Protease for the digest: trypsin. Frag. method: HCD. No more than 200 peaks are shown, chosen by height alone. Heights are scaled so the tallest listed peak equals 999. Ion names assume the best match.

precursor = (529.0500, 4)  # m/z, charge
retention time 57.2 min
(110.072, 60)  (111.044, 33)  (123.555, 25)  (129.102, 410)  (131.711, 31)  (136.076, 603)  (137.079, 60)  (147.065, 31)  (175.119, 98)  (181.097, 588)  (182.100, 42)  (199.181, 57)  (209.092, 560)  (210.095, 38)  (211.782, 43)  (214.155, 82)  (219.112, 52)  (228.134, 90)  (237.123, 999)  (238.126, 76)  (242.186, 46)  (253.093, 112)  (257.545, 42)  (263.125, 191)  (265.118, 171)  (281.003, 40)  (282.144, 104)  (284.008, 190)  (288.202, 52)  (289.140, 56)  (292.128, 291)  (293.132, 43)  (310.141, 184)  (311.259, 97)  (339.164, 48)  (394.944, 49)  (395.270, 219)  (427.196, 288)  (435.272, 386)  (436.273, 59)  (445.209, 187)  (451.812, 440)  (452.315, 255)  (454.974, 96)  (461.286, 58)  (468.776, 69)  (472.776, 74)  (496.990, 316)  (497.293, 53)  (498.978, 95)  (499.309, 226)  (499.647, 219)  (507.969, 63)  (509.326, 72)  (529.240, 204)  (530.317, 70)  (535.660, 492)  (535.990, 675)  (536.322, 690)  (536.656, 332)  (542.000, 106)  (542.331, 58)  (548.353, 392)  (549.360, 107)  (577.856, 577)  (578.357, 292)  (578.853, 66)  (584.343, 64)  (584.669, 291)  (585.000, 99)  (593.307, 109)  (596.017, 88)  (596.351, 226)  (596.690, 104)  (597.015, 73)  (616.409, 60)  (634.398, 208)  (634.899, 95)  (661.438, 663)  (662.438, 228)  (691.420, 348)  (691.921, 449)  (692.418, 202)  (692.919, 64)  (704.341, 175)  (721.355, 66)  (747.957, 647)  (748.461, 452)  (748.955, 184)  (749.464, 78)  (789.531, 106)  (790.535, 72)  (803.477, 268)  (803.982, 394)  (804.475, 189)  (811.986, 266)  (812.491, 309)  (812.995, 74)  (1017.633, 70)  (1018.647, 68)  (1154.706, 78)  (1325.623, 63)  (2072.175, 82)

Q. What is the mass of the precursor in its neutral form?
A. Computed: 2112.171 Da. Method: (m/z − 1.00728) × 4.

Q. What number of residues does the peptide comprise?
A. It has 17 residues.

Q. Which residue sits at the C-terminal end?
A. That is arginine (R).

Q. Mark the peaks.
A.
- 175.119: y1
- 288.202: y2
- 435.272: y3
- 548.353: y4
- 661.438: y5
- 789.531: y6
- 395.270: y6(2+)
- 451.812: y7(2+)
- 1017.633: y8
- 509.326: y8(2+)
- 1154.706: y9
- 577.856: y9(2+)
- 634.398: y10(2+)
- 691.420: y11(2+)
- 461.286: y11(3+)
- 747.957: y12(2+)
- 498.978: y12(3+)
- 811.986: y13(2+)
- 596.017: y14(3+)
- 803.477: y13-17(2+)
- 209.092: b2-18
- 310.141: b3-18
- 228.134: int(LN)
- 237.123: int(TY-28)
- 242.186: int(IK)
- 253.093: int(HD)
- 265.118: int(TY)
- 292.128: int(YQ)
- 110.072: H immonium
- 136.076: Y immonium
- 137.079: Y immonium M+1
- 210.095: b2-18 M+1
- 238.126: int(TY-28) M+1
- 293.132: int(YQ) M+1
- 436.273: y3 M+1
- 452.315: y7(2+) M+1
- 549.360: y4 M+1
- 578.357: y9(2+) M+1
- 634.899: y10(2+) M+1
- 662.438: y5 M+1
- 691.921: y11(2+) M+1
- 692.418: y11(2+) M+2
- 692.919: y11(2+) M+3
- 748.461: y12(2+) M+1
- 790.535: y6 M+1
- 803.982: y13-17(2+) M+1
- 812.491: y13(2+) M+1
- 812.995: y13(2+) M+2

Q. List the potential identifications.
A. EPTYQLNIHDIKLLFLR
Conf.: confident
Next best: none